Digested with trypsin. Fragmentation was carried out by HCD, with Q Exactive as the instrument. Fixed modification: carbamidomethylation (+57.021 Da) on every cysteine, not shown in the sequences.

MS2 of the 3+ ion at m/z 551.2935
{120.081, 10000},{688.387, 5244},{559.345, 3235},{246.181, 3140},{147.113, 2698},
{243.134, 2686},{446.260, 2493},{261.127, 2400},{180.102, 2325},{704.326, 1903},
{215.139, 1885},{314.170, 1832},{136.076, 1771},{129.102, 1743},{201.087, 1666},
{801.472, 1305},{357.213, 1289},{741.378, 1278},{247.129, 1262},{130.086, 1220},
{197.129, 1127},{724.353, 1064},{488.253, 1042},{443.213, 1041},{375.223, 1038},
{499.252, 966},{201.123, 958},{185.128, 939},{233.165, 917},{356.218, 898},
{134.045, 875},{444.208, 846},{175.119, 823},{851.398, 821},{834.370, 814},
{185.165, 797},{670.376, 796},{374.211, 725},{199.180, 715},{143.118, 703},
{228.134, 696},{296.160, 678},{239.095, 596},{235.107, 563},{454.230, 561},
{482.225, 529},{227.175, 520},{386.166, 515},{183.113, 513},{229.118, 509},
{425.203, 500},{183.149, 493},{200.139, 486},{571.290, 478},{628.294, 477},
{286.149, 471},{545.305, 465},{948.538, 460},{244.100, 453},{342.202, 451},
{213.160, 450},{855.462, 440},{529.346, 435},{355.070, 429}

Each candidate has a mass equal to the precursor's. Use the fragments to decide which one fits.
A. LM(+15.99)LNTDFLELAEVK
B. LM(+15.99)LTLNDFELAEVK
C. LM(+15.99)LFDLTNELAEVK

A
b and y ions matched in the spectrum: 13 for A, 8 for B and 8 for C.

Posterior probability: 0.99
Fragment annotation: 120.081 -> imm. F, 129.102 -> y(1)-H2O, 130.086 -> y(1)-NH3, 147.113 -> y(1), 185.128 -> internal-LA, 197.129 -> b(2)-CH4SO, 200.139 -> internal-LN-CO, 201.087 -> internal-AE, 201.123 -> internal-EV-CO, 215.139 -> internal-LE-CO, 228.134 -> internal-LN, 229.118 -> internal-EV, 243.134 -> internal-LE, 246.181 -> y(2), 261.127 -> b(2), 296.160 -> internal-ELA-H2O, 314.170 -> internal-ELA, 356.218 -> internal-LEL, 357.213 -> y(3)-H2O, 374.211 -> b(3), 375.223 -> y(3), 443.213 -> internal-ELAE, 444.208 -> internal-LNTD, 446.260 -> y(4), 488.253 -> b(4), 559.345 -> y(5), 571.290 -> b(5)-H2O, 670.376 -> y(6)-H2O, 688.387 -> y(6), 704.326 -> b(6), 801.472 -> y(7), 834.370 -> b(7)-NH3, 851.398 -> b(7), 948.538 -> y(8)